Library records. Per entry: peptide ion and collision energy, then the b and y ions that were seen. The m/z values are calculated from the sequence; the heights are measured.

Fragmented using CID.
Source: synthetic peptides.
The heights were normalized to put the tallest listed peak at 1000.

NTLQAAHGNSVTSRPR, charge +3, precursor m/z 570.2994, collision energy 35
175.119 (6) (y1)
216.098 (102) (b2)
258.156 (14) (y4++)
272.172 (9) (y2)
308.680 (3) (y5++)
329.182 (60) (b3)
358.214 (19) (y6++)
368.690 (2) (b7++)
397.201 (2) (b8++)
428.273 (5) (y3)
454.223 (10) (b9++)
457.241 (26) (b4)
458.752 (23) (y8++)
487.262 (230) (y9++)
497.739 (22) (b10++)
515.305 (12) (y4)
528.278 (39) (b5)
547.273 (87) (b11++)
555.792 (312) (y10++)
591.310 (263) (y11++)
597.797 (2) (b12++)
599.315 (24) (b6)
616.353 (31) (y5)
641.313 (5) (b13++)
690.858 (1000) (y13++)
715.421 (9) (y6)
719.363 (40) (b14++)
736.374 (34) (b7)
747.400 (824) (y14++)
767.890 (14) (b15++)
793.395 (5) (b8)
797.924 (32) (y15++)
907.438 (16) (b9)
973.517 (2) (y9)
1093.538 (4) (b11)
1110.576 (2) (y10)
1194.586 (1) (b12)

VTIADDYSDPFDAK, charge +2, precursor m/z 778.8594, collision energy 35
218.150 (4) (y2)
314.207 (42) (b3)
333.177 (64) (y3)
385.245 (112) (b4)
390.182 (25) (y7++)
480.245 (70) (y4)
500.271 (135) (b5)
529.227 (252) (y9++)
577.298 (1000) (y5)
586.741 (33) (y10++)
615.298 (168) (b6)
622.259 (29) (y11++)
678.801 (890) (y12++)
692.325 (381) (y6)
729.325 (152) (y13++)
865.394 (89) (b8)
942.420 (334) (y8)
980.421 (406) (b9)
1057.447 (322) (y9)
1077.474 (15) (b10)
1172.474 (678) (y10)
1224.542 (67) (b11)
1243.511 (517) (y11)
1339.569 (154) (b12)
1356.595 (159) (y12)
1410.606 (113) (b13)
1457.643 (7) (y13)

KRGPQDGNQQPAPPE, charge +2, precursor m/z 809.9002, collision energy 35
245.113 (104) (y2)
285.203 (12) (b2)
342.166 (729) (y3)
342.225 (729) (b3)
413.203 (15) (y4)
439.278 (2) (b4)
491.247 (3) (b9++)
510.256 (97) (y5)
555.276 (8) (b10++)
567.336 (33) (b5)
603.802 (35) (b11++)
638.314 (16) (y6)
639.321 (138) (b12++)
682.363 (459) (b6)
687.847 (177) (b13++)
736.374 (59) (b14++)
739.385 (11) (b7)
745.853 (50) (y14++)
766.373 (12) (y7)
853.427 (22) (b8)
880.416 (3) (y8)
937.437 (185) (y9)
981.486 (80) (b9)
1052.464 (10) (y10)
1109.545 (348) (b10)
1206.597 (16) (b11)
1277.576 (1000) (y12)
1277.635 (1000) (b12)
1334.597 (42) (y13)
1374.687 (4) (b13)
1490.698 (8) (y14)

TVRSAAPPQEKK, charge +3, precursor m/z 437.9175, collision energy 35
147.113 (50) (y1)
201.123 (15) (b2)
222.632 (3) (b4++)
258.150 (16) (b5++)
275.208 (123) (y2)
293.669 (58) (b6++)
315.184 (34) (y5++)
342.195 (223) (b7++)
357.224 (37) (b3)
363.711 (1000) (y6++)
390.722 (60) (b8++)
399.229 (60) (y7++)
404.250 (133) (y3)
434.748 (2) (y8++)
444.257 (13) (b4)
454.751 (67) (b9++)
478.264 (9) (y9++)
515.294 (142) (b5)
519.272 (211) (b10++)
532.309 (87) (y4)
556.315 (145) (y10++)
583.320 (37) (b11++)
586.331 (914) (b6)
605.849 (23) (y11++)
629.362 (460) (y5)
683.383 (25) (b7)
726.414 (132) (y6)
780.436 (1) (b8)
797.452 (7) (y7)
868.489 (1) (y8)
1037.537 (4) (b10)

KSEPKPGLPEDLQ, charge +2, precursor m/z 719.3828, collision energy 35
216.134 (14) (b2)
260.160 (121) (y2)
334.192 (1) (b6++)
345.177 (183) (b3)
375.187 (19) (y3)
419.245 (1) (b8++)
442.230 (19) (b4)
467.771 (11) (b9++)
504.230 (9) (y4)
532.293 (40) (b10++)
547.298 (222) (y10++)
570.325 (479) (b5)
589.806 (662) (b11++)
601.283 (943) (y5)
611.819 (12) (y11++)
646.348 (766) (b12++)
655.335 (230) (y12++)
667.377 (26) (b6)
724.399 (4) (b7)
771.388 (21) (y7)
837.483 (1000) (b8)
868.441 (668) (y8)
934.536 (24) (b9)
996.536 (34) (y9)
1063.578 (94) (b10)
1093.589 (712) (y10)
1178.605 (421) (b11)
1222.631 (69) (y11)
1291.689 (229) (b12)
1309.663 (266) (y12)

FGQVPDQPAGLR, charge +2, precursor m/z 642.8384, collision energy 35
205.097 (13) (b2)
288.203 (5) (y2)
321.190 (3) (y6++)
333.156 (244) (b3)
345.224 (10) (y3)
416.262 (6) (y4)
427.230 (24) (y8++)
432.224 (227) (b4)
476.764 (21) (y9++)
513.314 (83) (y5)
529.277 (7) (b5)
540.793 (16) (y10++)
569.304 (9) (y11++)
756.400 (19) (y7)
772.362 (43) (b7)
853.453 (1000) (y8)
869.415 (1) (b8)
940.452 (7) (b9)
952.521 (79) (y9)
997.474 (2) (b10)
1080.580 (1) (y10)
1110.558 (13) (b11)
1137.601 (2) (y11)

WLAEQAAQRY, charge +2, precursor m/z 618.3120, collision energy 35
182.081 (12) (y1)
300.171 (337) (b2)
338.182 (243) (y2)
368.690 (9) (y6++)
371.208 (152) (b3)
466.241 (207) (y3)
468.730 (19) (y8++)
500.250 (129) (b4)
525.272 (21) (y9++)
527.775 (959) (b9++)
537.278 (383) (y4)
608.315 (276) (y5)
628.309 (54) (b5)
699.346 (124) (b6)
736.374 (328) (y6)
770.383 (91) (b7)
865.416 (288) (y7)
898.442 (111) (b8)
936.453 (1000) (y8)
1049.537 (40) (y9)
1054.543 (12) (b9)

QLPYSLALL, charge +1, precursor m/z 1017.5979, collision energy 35
339.203 (3) (b3)
429.307 (2) (y4)
502.266 (26) (b4)
516.339 (9) (y5)
589.298 (26) (b5)
702.382 (133) (b6)
773.419 (452) (b7)
776.455 (603) (y7)
886.503 (1000) (b8)
889.539 (7) (y8)

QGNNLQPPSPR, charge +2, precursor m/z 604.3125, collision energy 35
175.119 (4) (y1)
186.087 (2) (b2)
272.172 (31) (y2)
277.158 (1) (y5++)
300.130 (14) (b3)
341.188 (1) (y6++)
359.204 (9) (y3)
414.173 (13) (b4)
456.257 (23) (y4)
527.257 (40) (b5)
540.283 (5) (y10++)
553.309 (1000) (y5)
655.316 (200) (b6)
681.368 (137) (y6)
752.369 (4) (b7)
794.452 (44) (y7)
849.421 (4) (b8)
908.495 (22) (y8)
936.453 (18) (b9)
1022.538 (64) (y9)
1033.506 (6) (b10)
1079.559 (3) (y10)